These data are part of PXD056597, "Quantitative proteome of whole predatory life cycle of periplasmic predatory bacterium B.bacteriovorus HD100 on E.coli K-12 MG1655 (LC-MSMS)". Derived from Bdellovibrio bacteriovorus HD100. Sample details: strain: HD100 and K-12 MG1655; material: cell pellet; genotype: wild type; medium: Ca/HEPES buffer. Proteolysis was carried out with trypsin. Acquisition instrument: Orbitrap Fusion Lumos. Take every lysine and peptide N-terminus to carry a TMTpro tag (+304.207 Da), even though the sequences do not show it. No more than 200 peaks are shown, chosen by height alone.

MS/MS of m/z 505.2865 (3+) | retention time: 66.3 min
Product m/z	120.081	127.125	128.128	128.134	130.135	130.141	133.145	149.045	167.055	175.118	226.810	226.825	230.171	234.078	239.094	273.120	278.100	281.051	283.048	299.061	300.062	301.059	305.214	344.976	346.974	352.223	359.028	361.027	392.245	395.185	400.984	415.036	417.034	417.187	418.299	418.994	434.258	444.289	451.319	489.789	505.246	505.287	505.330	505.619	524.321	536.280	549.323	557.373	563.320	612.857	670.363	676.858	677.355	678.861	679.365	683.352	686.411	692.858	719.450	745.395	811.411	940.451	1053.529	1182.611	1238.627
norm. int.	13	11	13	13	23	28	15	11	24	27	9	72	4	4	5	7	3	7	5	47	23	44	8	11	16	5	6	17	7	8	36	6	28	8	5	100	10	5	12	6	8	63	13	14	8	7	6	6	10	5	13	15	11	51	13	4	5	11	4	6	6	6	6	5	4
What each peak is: 175.118 is y1 | 536.280 is y4 | 683.352 is y5 | 811.411 is y6 | 940.451 is y7 | 1053.529 is y8 | 352.223 is b3(2+) | 489.789 is b5(2+) | 563.320 is b6(2+) | 612.857 is b7(2+) | 670.363 is b8(2+) | 273.120 is y2-NH3 | 557.373 is b2-NH3 | 686.411 is b3-NH3 | 505.287 is p(3+) | 120.081 is immonium F | 305.214 is whole tag | 127.125 is reporter ion | 128.128 is reporter ion | 128.134 is reporter ion | 130.135 is reporter ion | 130.141 is reporter ion | 133.145 is reporter ion | 505.619 is p(3+) isotope
Likeliest peptide: RLEQFFVDR (99%)
Precursor error: +0.2 ppm
Organism: Bdellovibrio bacteriovorus
Measured neutral mass: 1512.838 Da